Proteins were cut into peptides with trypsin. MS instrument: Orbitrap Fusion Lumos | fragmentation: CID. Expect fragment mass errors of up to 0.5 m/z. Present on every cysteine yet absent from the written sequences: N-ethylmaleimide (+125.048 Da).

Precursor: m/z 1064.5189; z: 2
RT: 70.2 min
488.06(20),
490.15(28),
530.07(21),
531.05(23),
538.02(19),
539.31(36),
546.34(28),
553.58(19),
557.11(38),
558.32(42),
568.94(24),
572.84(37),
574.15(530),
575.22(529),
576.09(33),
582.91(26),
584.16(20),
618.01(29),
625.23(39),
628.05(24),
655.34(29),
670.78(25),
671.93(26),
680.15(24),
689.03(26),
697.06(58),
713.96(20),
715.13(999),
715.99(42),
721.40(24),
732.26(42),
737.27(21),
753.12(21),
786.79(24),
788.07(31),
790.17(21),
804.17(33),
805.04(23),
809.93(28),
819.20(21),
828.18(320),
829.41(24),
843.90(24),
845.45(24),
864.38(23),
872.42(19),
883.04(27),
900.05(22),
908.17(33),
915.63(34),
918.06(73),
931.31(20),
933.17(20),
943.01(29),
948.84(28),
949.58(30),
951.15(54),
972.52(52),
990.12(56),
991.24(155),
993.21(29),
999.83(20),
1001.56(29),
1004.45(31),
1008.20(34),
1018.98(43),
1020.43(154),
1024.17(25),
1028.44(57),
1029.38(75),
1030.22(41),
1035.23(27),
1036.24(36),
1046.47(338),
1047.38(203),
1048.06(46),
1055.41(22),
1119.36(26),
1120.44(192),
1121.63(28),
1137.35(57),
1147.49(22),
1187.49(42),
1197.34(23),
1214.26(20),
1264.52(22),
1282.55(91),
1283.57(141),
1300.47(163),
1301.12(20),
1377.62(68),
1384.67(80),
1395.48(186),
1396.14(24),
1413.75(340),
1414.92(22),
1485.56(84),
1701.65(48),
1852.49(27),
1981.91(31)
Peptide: IIAESETTYEYLPQDVEK
Match confidence: high
PTMs: none
Elemental formula: C95H146N20O35
Monoisotopic mass: 2127.0259 Da
Precursor error: -1.3 ppm
Intensity explained: 43%
Cleavages seen: 10 of 17
Order not shown by the fragments: I1-E4, S5-E6, P13-Q14, D15-E17
What each peak is: 490.15 is y4+; 625.23 is b6-H2O+; 715.13 is y6+; 715.99 is y6+ isotope; 828.18 is y7+; 845.45 is b8+; 991.24 is y8+; 1119.36 is b10-H2O+; 1120.44 is y9+; 1121.63 is y9+ isotope; 1137.35 is b10+; 1282.55 is b11-H2O+; 1283.57 is y10+; 1300.47 is b11+; 1384.67 is y11+; 1395.48 is b12-H2O+; 1413.75 is b12+; 1414.92 is b12+ isotope; 1485.56 is y12+; 1701.65 is y14+; 1981.91 is b17+